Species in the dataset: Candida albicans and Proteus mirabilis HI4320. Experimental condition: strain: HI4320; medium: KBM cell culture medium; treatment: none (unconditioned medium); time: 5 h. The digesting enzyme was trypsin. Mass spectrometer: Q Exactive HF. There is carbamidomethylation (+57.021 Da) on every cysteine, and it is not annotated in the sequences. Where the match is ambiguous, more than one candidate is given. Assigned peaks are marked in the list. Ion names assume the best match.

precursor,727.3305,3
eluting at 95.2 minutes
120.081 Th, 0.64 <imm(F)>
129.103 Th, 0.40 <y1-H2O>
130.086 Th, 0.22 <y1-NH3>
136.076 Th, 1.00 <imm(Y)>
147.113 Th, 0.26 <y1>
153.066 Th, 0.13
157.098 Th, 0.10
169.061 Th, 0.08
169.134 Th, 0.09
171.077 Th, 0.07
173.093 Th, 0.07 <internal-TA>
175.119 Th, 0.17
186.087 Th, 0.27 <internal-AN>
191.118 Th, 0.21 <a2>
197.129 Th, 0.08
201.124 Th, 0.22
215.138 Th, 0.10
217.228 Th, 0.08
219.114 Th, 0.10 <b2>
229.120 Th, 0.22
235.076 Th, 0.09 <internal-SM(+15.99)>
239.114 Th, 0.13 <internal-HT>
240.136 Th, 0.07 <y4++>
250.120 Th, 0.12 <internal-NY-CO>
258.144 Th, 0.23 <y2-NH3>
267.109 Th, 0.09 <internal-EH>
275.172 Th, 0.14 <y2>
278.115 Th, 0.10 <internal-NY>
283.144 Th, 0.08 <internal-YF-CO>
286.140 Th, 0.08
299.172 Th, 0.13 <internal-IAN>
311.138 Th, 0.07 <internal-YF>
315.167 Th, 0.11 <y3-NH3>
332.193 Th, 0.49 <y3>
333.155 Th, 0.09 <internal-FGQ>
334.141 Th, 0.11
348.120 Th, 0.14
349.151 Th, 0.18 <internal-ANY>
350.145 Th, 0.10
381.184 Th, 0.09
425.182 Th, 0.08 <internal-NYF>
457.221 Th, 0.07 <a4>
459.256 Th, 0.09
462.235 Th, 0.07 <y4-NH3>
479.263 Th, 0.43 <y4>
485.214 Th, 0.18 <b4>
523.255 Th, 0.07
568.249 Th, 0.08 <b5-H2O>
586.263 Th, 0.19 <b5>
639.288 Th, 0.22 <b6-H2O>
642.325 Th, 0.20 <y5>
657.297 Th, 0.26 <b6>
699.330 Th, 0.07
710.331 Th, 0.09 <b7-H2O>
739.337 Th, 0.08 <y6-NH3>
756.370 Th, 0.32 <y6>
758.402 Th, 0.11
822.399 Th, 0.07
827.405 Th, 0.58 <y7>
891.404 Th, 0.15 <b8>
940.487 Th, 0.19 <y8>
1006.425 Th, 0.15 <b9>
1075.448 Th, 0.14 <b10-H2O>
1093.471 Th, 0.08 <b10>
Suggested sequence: AFEHTAAYDSM(+15.99)IANYFGQK (prob. 99%)
Chemical formula: C98H138N24O31S
Monoisotopic mass: 2178.9681 Da
Cleavages seen: 15 of 18
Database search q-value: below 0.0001
Protein match: Bifunctional purine biosynthesis protein PurH (purH, B4EYT2)
Location: 179-197
Species: Proteus mirabilis
Measured neutral mass: 2178.970 Da
Stretches of unproven order: A1-F2, E3-H4, A7-Y8